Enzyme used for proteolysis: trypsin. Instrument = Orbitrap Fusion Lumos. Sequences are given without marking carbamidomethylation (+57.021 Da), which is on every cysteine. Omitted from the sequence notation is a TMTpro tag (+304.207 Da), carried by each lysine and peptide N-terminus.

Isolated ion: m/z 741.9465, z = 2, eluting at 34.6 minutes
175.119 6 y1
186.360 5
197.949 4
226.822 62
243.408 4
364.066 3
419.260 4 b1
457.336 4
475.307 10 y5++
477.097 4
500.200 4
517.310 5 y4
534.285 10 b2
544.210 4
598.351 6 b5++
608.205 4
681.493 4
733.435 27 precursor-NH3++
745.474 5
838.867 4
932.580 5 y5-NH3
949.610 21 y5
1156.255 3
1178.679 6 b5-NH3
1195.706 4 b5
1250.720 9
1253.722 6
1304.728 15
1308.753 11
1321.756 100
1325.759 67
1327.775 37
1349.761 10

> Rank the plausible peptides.
* NDKTQLR - 0.98

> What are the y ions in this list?
y1, y4 and y5.